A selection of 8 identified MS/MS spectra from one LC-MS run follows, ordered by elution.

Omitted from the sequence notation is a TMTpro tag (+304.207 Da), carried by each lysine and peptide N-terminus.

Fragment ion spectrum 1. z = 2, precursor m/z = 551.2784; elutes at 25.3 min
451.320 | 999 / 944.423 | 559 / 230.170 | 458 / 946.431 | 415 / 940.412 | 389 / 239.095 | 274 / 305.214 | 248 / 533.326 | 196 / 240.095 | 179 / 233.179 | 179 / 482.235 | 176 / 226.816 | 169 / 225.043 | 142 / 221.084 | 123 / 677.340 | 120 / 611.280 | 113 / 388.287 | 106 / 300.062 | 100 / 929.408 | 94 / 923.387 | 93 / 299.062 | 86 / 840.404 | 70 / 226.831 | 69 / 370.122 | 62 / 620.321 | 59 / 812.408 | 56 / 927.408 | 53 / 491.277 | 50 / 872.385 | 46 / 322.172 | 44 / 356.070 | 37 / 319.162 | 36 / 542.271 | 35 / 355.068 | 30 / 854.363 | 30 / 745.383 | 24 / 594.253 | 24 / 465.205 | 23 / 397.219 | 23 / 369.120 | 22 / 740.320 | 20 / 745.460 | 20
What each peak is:
* 482.24 = y4
* 611.28 = y5
* 740.32 = y6
* 491.28 = b2
* 620.32 = b3
* 677.34 = b4
* 840.40 = b5
* 465.21 = y4-NH3
* 594.25 = y5-NH3
* 812.41 = a5
* 542.27 = precursor-H2O^2
* 305.21 = intact tag
Interpretation: GEEGYSR
How sure: 0.90
Also possible: nothing close
Mods: only the fixed ones; Theoretical neutral mass: 1100.5423 Da; Share of listed intensity explained: 16%; Backbone bonds with an ion: 5 of 6; Stretches of unproven order: S6-R7

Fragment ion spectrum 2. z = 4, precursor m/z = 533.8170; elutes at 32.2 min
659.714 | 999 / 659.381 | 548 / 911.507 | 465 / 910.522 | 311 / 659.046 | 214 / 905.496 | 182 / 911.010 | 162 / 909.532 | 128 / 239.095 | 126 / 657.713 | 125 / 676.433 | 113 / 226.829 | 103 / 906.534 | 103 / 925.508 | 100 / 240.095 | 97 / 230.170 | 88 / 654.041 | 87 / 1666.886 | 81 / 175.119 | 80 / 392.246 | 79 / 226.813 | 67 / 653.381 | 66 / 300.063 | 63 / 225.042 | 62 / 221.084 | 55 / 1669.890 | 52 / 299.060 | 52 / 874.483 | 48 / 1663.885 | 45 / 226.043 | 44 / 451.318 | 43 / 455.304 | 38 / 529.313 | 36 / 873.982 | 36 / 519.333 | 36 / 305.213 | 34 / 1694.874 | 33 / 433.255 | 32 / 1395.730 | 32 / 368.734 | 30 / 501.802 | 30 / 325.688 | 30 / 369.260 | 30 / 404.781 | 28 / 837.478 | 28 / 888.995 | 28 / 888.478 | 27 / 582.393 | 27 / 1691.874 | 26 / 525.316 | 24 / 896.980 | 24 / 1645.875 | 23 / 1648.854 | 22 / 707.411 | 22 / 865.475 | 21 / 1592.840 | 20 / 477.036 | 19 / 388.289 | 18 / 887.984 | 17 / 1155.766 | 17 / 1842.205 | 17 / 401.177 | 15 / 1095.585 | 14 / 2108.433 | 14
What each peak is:
* 175.12 = y1
* 368.73 = y3^2
* 433.26 = y4^2
* 1095.59 = y6
* 1395.73 = y9
* 369.26 = b1^2
* 404.78 = b2^2
* 455.30 = b3^2
* 519.33 = b4^2
* 653.38 = b9^3
* 906.53 = b8-NH3^2
* 529.31 = precursor-H2O^4
* 305.21 = intact tag
Interpretation: KATQTEEKER
How sure: 0.90
Also possible: nothing close
Mods: only the fixed ones; Theoretical neutral mass: 2131.2419 Da; Share of listed intensity explained: 10%; Backbone bonds with an ion: 7 of 9; Stretches of unproven order: T5-E6, K8-E9

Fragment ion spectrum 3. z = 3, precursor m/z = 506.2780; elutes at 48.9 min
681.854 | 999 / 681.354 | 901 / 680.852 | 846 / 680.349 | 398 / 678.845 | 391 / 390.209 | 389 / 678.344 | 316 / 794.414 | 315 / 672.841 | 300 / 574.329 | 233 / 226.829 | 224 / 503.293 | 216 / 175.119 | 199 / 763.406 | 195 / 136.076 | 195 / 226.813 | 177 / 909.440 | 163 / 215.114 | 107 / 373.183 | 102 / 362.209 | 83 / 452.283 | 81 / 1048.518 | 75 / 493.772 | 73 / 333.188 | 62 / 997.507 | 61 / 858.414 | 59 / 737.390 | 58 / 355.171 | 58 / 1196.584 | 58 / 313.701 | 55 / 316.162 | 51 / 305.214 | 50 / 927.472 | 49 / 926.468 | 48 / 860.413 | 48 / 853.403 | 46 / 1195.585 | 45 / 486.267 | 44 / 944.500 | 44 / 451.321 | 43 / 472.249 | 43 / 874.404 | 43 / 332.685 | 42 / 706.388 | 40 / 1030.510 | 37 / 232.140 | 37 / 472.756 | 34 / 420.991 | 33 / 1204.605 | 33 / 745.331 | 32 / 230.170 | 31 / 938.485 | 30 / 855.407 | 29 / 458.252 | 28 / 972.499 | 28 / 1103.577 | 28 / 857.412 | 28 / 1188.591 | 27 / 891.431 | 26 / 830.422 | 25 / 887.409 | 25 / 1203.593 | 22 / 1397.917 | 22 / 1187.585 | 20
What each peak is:
* 175.12 = y1
* 232.14 = y2
* 333.19 = y3
* 390.21 = y4
* 503.29 = y5
* 574.33 = y6
* 737.39 = y7
* 794.41 = y8
* 909.44 = y9
* 452.28 = b1
* 362.21 = b3^2
* 472.25 = b5^2
* 215.11 = y2-NH3
* 316.16 = y3-NH3
* 373.18 = y4-NH3
* 486.27 = y5-NH3
* 891.43 = y9-H2O
* 1048.52 = y10-NH3
* 706.39 = b3-NH3
* 763.41 = b4-NH3
* 926.47 = b5-NH3
* 997.51 = b6-NH3
* 136.08 = imm(Y)
* 305.21 = intact tag
* 927.47 = b5-NH3 M+1
Interpretation: FRDGYAIGTGR
How sure: 0.99
Also possible: nothing close
Mods: only the fixed ones; Theoretical neutral mass: 1515.8119 Da; Share of listed intensity explained: 34%; Backbone bonds with an ion: 10 of 10; Stretches of unproven order: none

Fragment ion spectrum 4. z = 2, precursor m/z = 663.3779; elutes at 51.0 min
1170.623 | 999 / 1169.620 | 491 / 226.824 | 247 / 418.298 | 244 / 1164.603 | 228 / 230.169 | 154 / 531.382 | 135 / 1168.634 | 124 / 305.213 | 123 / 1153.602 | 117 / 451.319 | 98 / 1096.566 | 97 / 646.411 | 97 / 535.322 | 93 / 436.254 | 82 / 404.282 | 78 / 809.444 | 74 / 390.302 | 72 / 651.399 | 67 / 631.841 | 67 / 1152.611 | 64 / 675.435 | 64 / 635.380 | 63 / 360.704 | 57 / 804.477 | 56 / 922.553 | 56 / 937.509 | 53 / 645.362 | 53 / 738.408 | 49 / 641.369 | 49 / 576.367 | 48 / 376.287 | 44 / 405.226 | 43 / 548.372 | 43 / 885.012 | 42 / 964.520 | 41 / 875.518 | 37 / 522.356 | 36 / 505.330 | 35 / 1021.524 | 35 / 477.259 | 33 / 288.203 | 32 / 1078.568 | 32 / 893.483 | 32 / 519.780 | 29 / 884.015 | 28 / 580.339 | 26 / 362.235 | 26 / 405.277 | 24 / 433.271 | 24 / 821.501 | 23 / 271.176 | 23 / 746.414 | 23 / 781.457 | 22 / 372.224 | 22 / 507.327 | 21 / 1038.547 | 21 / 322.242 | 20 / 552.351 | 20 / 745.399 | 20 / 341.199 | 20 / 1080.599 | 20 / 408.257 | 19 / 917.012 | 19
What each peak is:
* 288.20 = y2
* 645.36 = y6
* 746.41 = y7
* 893.48 = y8
* 964.52 = y9
* 362.24 = b1
* 433.27 = b2
* 580.34 = b3
* 738.41 = b5
* 809.44 = b6
* 937.51 = b7
* 1038.55 = b8
* 271.18 = y2-NH3
* 372.22 = y3-NH3
* 1021.52 = b8-NH3
* 405.28 = a2
* 552.35 = a3
* 305.21 = intact tag
Interpretation: GAFTGAQTLR
How sure: 0.90
Also possible: nothing close
Mods: only the fixed ones; Theoretical neutral mass: 1324.7424 Da; Share of listed intensity explained: 13%; Backbone bonds with an ion: 8 of 9; Stretches of unproven order: L9-R10

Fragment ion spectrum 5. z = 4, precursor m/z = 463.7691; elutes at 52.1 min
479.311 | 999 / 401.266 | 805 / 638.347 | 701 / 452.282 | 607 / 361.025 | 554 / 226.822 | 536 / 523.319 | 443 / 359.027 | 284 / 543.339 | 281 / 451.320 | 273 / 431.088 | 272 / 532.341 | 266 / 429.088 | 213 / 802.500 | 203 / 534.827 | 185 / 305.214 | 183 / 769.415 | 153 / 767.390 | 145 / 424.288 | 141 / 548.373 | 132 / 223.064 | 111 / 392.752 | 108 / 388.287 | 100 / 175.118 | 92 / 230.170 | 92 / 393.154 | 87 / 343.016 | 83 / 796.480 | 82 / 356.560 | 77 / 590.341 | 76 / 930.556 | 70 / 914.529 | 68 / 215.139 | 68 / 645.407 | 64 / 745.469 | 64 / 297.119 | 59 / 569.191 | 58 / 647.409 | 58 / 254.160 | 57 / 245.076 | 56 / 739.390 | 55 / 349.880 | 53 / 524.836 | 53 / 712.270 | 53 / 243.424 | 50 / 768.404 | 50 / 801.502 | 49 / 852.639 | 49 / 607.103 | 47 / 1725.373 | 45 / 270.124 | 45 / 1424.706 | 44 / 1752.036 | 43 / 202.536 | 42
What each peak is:
* 451.32 = y1
* 548.37 = y2
* 401.27 = y4^2
* 479.31 = y6^2
* 543.34 = y7^2
* 452.28 = b1
* 523.32 = b2
* 638.35 = b3
* 767.39 = b4
* 392.75 = y4-NH3^2
* 534.83 = y7-NH3^2
* 424.29 = a1
* 739.39 = a4
* 245.08 = int DE
* 254.16 = int PR
* 305.21 = intact tag
Interpretation: FADEQGVPRPK
How sure: 0.99
Also possible: nothing close
Mods: only the fixed ones; Theoretical neutral mass: 1851.0500 Da; Share of listed intensity explained: 54%; Backbone bonds with an ion: 8 of 10; Stretches of unproven order: G6-V7, P8-R9

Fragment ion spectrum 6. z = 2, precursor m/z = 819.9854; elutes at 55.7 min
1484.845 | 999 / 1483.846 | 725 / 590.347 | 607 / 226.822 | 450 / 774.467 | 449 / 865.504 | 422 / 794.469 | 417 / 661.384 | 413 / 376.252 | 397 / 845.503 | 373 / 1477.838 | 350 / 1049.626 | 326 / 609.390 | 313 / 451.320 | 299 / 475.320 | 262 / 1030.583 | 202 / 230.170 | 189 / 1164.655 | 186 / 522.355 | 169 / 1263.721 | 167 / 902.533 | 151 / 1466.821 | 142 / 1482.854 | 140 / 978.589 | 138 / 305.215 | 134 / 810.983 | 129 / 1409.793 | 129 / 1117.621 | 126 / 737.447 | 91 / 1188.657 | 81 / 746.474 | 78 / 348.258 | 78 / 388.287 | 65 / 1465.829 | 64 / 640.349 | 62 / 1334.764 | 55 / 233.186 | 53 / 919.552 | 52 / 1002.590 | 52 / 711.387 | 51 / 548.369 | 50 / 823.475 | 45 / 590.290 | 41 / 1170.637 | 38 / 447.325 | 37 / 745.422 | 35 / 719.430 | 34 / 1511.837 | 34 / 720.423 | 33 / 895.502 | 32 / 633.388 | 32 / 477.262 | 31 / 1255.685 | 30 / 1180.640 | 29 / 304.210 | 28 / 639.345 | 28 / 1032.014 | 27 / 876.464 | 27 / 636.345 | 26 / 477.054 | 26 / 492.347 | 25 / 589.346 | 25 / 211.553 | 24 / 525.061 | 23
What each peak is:
* 451.32 = y1
* 522.36 = y2
* 609.39 = y3
* 737.45 = y4
* 794.47 = y5
* 865.50 = y6
* 978.59 = y7
* 1049.63 = y8
* 1164.66 = y9
* 1263.72 = y10
* 376.25 = b1
* 475.32 = b2
* 590.35 = b3
* 661.38 = b4
* 774.47 = b5
* 845.50 = b6
* 902.53 = b7
* 1030.58 = b8
* 1117.62 = b9
* 1188.66 = b10
* 719.43 = y4-H2O
* 720.42 = y4-NH3
* 1170.64 = b10-H2O
* 348.26 = a1
* 447.33 = a2
* 633.39 = a4
* 746.47 = a5
* 1002.59 = a8
* 810.98 = precursor-H2O^2
* 305.22 = intact tag
Interpretation: AVDALAGQSAK
How sure: 0.99
Also possible: nothing close
Mods: only the fixed ones; Theoretical neutral mass: 1637.9598 Da; Share of listed intensity explained: 60%; Backbone bonds with an ion: 10 of 10; Stretches of unproven order: none

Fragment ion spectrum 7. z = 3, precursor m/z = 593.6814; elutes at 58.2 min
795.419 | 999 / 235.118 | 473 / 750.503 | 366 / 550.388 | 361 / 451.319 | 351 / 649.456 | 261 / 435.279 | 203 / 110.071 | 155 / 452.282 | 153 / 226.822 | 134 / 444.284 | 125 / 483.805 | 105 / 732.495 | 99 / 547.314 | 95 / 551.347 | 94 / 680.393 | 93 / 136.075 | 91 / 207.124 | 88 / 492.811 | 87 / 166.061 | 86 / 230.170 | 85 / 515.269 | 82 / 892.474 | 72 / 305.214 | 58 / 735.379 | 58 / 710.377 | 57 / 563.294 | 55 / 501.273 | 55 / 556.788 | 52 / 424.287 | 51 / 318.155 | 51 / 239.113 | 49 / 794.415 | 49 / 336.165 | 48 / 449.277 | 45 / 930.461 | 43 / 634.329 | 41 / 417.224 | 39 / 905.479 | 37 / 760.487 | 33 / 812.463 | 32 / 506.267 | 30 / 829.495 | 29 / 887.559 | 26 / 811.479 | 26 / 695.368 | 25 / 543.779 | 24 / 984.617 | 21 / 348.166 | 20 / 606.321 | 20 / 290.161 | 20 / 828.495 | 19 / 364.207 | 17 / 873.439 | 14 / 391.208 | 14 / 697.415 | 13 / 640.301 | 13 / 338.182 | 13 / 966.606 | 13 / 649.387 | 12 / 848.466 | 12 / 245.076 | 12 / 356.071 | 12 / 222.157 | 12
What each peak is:
* 451.32 = y1
* 550.39 = y2
* 649.46 = y3
* 750.50 = y4
* 887.56 = y5
* 444.28 = y5^2
* 984.62 = y6
* 492.81 = y6^2
* 452.28 = b1
* 551.35 = b2
* 680.39 = b3
* 795.42 = b4
* 892.47 = b5
* 515.27 = b6^2
* 732.50 = y4-H2O
* 435.28 = y5-H2O^2
* 966.61 = y6-H2O
* 483.81 = y6-H2O^2
* 506.27 = b6-H2O^2
* 556.79 = b7-H2O^2
* 606.32 = b8-H2O^2
* 424.29 = a1
* 207.12 = int PH-CO
* 235.12 = int PH
* 239.11 = int HT
* 245.08 = int ED
* 318.16 = int PHT-H2O
* 336.17 = int PHT
* 110.07 = imm(H)
* 305.21 = intact tag
Interpretation: FVEDPHTVVK
How sure: 0.99
Also possible: nothing close
Mods: only the fixed ones; Theoretical neutral mass: 1778.0224 Da; Share of listed intensity explained: 78%; Backbone bonds with an ion: 9 of 9; Stretches of unproven order: none
Likely also present: NQYYGITAGPAYR (3+), giving y2 338.18, b2 547.31, y5 563.29, y6 634.33, b3 710.38, y7 735.38, y8 848.47, b4 873.44, y9 905.48, b5 930.46

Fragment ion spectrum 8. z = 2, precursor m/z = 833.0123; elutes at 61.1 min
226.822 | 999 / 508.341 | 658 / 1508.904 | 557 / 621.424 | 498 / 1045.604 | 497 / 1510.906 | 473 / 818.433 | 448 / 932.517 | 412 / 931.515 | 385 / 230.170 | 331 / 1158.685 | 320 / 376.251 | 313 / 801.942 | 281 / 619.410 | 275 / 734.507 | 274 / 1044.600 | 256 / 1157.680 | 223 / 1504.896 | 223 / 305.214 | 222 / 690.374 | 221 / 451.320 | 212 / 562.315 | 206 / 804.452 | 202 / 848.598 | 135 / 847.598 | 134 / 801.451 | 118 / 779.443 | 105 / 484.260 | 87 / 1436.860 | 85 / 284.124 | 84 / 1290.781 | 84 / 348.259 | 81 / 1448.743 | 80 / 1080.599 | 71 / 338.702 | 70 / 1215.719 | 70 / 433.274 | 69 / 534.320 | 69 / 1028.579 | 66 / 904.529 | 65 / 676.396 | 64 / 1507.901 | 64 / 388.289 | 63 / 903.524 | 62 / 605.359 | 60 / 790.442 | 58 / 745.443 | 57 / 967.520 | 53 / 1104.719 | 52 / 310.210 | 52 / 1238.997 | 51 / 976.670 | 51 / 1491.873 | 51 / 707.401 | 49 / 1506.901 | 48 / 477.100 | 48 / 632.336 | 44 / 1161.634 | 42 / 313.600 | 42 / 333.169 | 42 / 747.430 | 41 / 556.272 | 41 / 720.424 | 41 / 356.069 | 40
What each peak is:
* 451.32 = y1
* 508.34 = y2
* 621.42 = y3
* 734.51 = y4
* 847.60 = y5
* 376.25 = b1
* 433.27 = b2
* 562.32 = b3
* 690.37 = b4
* 818.43 = b5
* 931.52 = b6
* 1044.60 = b7
* 1157.68 = b8
* 1215.72 = y8-NH3
* 348.26 = a1
* 534.32 = a3
* 790.44 = a5
* 903.52 = a6
* 305.21 = intact tag
* 848.60 = y5 M+1
* 904.53 = a6 M+1
* 932.52 = b6 M+1
* 1158.69 = b8 M+1
Interpretation: AGEQQIIIGK
How sure: 0.99
Also possible: nothing close
Mods: only the fixed ones; Theoretical neutral mass: 1664.0118 Da; Share of listed intensity explained: 48%; Backbone bonds with an ion: 9 of 9; Stretches of unproven order: none

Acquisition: Enzymatic digestion was performed using trypsin. MS/MS acquired on Orbitrap Fusion Lumos.